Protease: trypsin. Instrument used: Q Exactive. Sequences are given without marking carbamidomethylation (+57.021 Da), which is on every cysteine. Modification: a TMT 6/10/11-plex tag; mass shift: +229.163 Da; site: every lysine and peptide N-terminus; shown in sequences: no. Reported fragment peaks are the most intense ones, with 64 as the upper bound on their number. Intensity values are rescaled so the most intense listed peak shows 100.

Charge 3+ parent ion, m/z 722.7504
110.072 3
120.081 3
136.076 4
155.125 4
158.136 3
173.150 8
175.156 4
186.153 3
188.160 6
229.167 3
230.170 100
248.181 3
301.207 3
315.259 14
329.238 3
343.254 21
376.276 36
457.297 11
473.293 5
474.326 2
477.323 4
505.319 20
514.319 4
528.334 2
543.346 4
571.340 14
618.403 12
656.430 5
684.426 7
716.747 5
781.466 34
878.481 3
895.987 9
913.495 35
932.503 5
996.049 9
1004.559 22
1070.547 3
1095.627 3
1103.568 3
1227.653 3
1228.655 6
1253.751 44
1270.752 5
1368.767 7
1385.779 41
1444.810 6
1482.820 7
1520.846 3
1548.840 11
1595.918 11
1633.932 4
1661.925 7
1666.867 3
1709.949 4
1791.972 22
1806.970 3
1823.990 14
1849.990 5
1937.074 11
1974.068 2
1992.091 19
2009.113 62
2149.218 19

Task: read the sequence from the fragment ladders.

Charge 3+ and m/z 722.7504 put the neutral mass of the precursor at 2165.229 Da.

y series (read from the C-terminus; start 19.018, water plus a proton):
y1 376.276: +357.258 = K(+229.16)
y2 505.319: +129.043 = E
y3 618.403: +113.084 = L/I
y4 781.466: +163.063 = Y
y6 1253.751: +472.285 = a gap that fits D + K(+229.16) (order open)
y7 1368.767: +115.016 = D
y8 1482.820: +114.053 = N
y9 1595.918: +113.098 = L/I
y10 1709.949: +114.031 = N
y11 1823.990: +114.041 = N
What is left from the last y ion to MH+: 342.25 = L/I with the terminal +229.16

Reading from the N-terminal end, the b series starts at a proton (1.007):
b1 343.254: +342.247 = L/I with the terminal +229.16
b2 457.297: +114.043 = N
b3 571.340: +114.043 = N
b4 684.426: +113.086 = L/I
b6 913.495: +229.069 = a gap that fits D + N (order open)
b7 1270.752: +357.257 = K(+229.16)
b8 1385.779: +115.027 = D
b9 1548.840: +163.061 = Y
b10 1661.925: +113.085 = L/I
Last b ion to MH+ minus water: 486.30 = a gap that fits E + K(+229.16) (order open)

The peptide comes out as LNNLNDKDYIEK, calculated mass 2165.230 Da. The mass differences alone cannot distinguish L from I.

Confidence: 99%
Fragment annotation:
- 136.08: imm. Y
- 230.17: tag ion
- 315.26: a1
- 343.25: b1
- 376.28: y1
- 457.30: b2
- 473.29: internal DK
- 505.32: y2
- 543.35: a3
- 571.34: b3
- 618.40: y3
- 656.43: a4
- 684.43: b4
- 716.75: p-H2O+++
- 781.47: y4
- 878.48: y5-H2O
- 895.99: b11++
- 913.50: b6
- 1253.75: y6
- 1270.75: b7
- 1368.77: y7
- 1385.78: b8
- 1482.82: y8
- 1520.85: a9
- 1548.84: b9
- 1595.92: y9
- 1633.93: a10
- 1661.93: b10
- 1709.95: y10
- 1806.97: y11-NH3
- 1823.99: y11